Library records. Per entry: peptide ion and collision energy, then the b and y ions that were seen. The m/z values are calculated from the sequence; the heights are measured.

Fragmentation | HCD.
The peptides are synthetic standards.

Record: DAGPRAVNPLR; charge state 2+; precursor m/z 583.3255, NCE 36
175.1190 <320> "y_1+"
187.0713 <40> "b_2+"
244.0928 <10> "b_3+"
385.2558 <70> "y_3+"
391.2012 <40> "b_8++"
439.7276 <20> "b_9++"
461.7827 <30> "y_8++"
490.2934 <50> "y_9++"
497.2467 <20> "b_5+"
499.2987 <70> "y_4+"
525.8120 <1000> "y_10++"
598.3671 <80> "y_5+"
667.3522 <50> "b_7+"
669.4042 <130> "y_6+"
781.3951 <310> "b_8+"
878.4479 <10> "b_9+"
991.5320 <120> "b_10+"

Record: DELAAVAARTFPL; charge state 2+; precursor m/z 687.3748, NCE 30
132.1019 <70> "y_1+"
229.1547 <1000> "y_2+"
245.0768 <620> "b_2+"
358.1609 <450> "b_3+"
376.2231 <30> "y_3+"
429.1980 <230> "b_4+"
449.2431 <10> "b_9++"
500.2351 <190> "b_5+"
599.3035 <60> "b_6+"
633.3719 <100> "y_5+"
670.3406 <10> "b_7+"
704.4090 <250> "y_6+"
741.3777 <20> "b_8+"
775.4461 <620> "y_7+"
874.5145 <440> "y_8+"
897.4789 <50> "b_9+"
945.5516 <520> "y_9+"
998.5266 <120> "b_10+"
1016.5887 <390> "y_10+"
1129.6729 <50> "y_11+"
1145.5950 <450> "b_11+"

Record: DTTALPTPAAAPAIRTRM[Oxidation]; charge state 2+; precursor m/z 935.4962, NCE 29
389.1667 <267> "b_4+"
502.2508 <133> "b_5+"
684.8745 <333> "y_13++"
741.4165 <67> "y_14++"
852.9732 <133> "b_17++"
877.9827 <1000> "y_17++"
1368.7416 <133> "y_13+"

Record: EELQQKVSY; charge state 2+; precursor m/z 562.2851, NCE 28
182.0812 <650> "y_1+"
259.0925 <490> "b_2+"
269.1132 <1000> "y_2+"
372.1765 <70> "b_3+"
376.7005 <60> "y_6++"
378.6980 <20> "b_6++"
428.2322 <20> "b_7++"
433.2425 <180> "y_7++"
471.7482 <40> "b_8++"
496.2766 <280> "y_4+"
500.2351 <50> "b_4+"
624.3351 <440> "y_5+"
628.2937 <80> "b_5+"
752.3937 <290> "y_6+"
756.3887 <90> "b_6+"
855.4570 <350> "b_7+"
865.4778 <290> "y_7+"
942.4891 <150> "b_8+"
994.5204 <20> "y_8+"

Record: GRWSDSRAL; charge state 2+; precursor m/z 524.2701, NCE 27
132.1019 <70> "y_1+"
203.1390 <60> "y_2+"
214.1299 <100> "b_2+"
423.2043 <150> "b_7++"
446.2722 <1000> "y_4+"
458.7228 <80> "b_8++"
487.2412 <80> "b_4+"
561.2991 <60> "y_5+"
602.2681 <980> "b_5+"
648.3311 <70> "y_6+"
834.4105 <250> "y_7+"

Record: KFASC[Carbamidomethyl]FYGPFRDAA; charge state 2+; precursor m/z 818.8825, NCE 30
276.1707 <235> "b_2+"
347.2078 <235> "b_3+"
432.2201 <118> "y_4+"
434.2398 <88> "b_4+"
579.2885 <29> "y_5+"
594.2704 <88> "b_5+"
676.3413 <353> "y_6+"
681.3266 <59> "b_11++"
733.3628 <1000> "y_7+"
738.8401 <265> "b_12++"
741.3389 <147> "b_6+"
774.3586 <176> "b_13++"
896.4261 <677> "y_8+"
904.4022 <147> "b_7+"
961.4236 <88> "b_8+"
1043.4945 <470> "y_9+"
1203.5251 <353> "y_10+"
1290.5571 <588> "y_11+"
1361.5942 <706> "y_12+"
1508.6627 <265> "y_13+"

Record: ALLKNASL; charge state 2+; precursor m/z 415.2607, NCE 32
132.1019 <930> "y_1+"
185.1284 <680> "b_2+"
219.1339 <420> "y_2+"
298.2125 <90> "b_3+"
404.2140 <90> "y_4+"
532.3090 <640> "y_5+"
540.3504 <220> "b_5+"
611.3875 <360> "b_6+"
645.3930 <1000> "y_6+"
698.4196 <120> "b_7+"
758.4771 <100> "y_7+"

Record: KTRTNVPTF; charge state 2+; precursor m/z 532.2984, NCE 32
166.0863 <160> "y_1+"
267.1339 <190> "y_2+"
301.1745 <20> "b_5++"
350.7086 <160> "b_6++"
364.1867 <660> "y_3+"
386.2510 <20> "b_3+"
399.2350 <290> "b_7++"
449.7589 <270> "b_8++"
463.2551 <20> "y_4+"
601.3416 <150> "b_5+"
700.4100 <1000> "b_6+"
834.4468 <30> "y_7+"
898.5105 <70> "b_8+"
935.4945 <80> "y_8+"

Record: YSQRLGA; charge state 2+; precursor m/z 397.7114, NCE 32
147.0764 <50> "y_2+"
251.1026 <40> "b_2+"
268.1348 <40> "b_4++"
416.2616 <80> "y_4+"
535.2623 <40> "b_4+"
544.3202 <320> "y_5+"
631.3522 <1000> "y_6+"